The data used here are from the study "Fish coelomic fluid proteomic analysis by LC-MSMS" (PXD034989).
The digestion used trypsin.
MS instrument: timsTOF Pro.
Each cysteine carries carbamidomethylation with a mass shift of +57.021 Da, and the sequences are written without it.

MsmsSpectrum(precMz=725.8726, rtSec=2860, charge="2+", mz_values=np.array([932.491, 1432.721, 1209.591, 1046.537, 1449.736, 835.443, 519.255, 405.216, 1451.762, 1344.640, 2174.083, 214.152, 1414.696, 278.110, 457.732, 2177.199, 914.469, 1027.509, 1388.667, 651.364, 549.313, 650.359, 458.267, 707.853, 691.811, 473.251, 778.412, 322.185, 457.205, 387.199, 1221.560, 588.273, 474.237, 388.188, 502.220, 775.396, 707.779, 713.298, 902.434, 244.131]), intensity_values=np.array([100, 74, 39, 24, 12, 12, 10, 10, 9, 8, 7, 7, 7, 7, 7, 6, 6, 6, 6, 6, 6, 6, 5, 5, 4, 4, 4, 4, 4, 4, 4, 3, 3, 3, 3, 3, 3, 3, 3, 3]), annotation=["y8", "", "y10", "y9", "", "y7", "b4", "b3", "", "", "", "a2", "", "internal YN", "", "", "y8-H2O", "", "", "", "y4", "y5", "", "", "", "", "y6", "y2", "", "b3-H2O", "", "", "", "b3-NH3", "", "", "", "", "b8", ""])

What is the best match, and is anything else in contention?
QIYNPGQTVQFR (prob. 0.99)

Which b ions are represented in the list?
b3, b4 and b8.

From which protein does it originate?
Alpha-2-macroglobulin-like isoform X1 (LOC113115110, A0A6P6QXQ1, Carassius auratus), residues 132 to 143 (shared; other genes: 9).

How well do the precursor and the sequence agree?
The error is -4.0 ppm relative to the theoretical m/z of 725.8755.